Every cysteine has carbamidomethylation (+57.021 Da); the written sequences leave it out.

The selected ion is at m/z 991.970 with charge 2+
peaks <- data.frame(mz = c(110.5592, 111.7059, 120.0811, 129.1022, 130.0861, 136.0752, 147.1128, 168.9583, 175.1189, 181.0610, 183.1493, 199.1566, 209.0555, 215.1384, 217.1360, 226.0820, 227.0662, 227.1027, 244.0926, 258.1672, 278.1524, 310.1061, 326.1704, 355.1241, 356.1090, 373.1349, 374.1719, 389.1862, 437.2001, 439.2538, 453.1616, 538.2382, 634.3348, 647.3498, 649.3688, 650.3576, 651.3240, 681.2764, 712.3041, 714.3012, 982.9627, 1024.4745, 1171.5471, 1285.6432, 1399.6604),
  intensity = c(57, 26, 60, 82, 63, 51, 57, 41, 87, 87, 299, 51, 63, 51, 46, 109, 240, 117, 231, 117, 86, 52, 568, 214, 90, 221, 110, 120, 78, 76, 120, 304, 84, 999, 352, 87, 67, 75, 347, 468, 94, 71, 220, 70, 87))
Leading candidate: QDEPIDLFMIEIMEMK via the M+1 peak, probability 90%
Monoisotopic mass: 1980.9247 Da; Explained intensity: 48%; Cleavages seen: 9 of 15; Stretches of unproven order: Q1-D2, P4-I5, D6-L7, M9-E11, M13-E14
Peaks accounted for: 147.1128 is y1; 278.1524 is y2; 538.2382 is y4; 651.3240 is y5; 1024.4745 is y8; 1171.5471 is y9; 1399.6604 is y11; 244.0926 is b2; 373.1349 is b3; 129.1022 is y1-H2O; 130.0861 is y1-NH3; 389.1862 is y3-H2O; 226.0820 is b2-H2O; 227.0662 is b2-NH3; 355.1241 is b3-H2O; 356.1090 is b3-NH3; 453.1616 is b4-NH3; 681.2764 is b6-NH3; 982.9627 is parent-NH3(2+); 326.1704 is internal PID; 374.1719 is internal MIE; 439.2538 is internal PIDL; 120.0811 is immonium F

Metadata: Derived from Homo sapiens. The enzyme used for digestion was trypsin. Fragmented by HCD.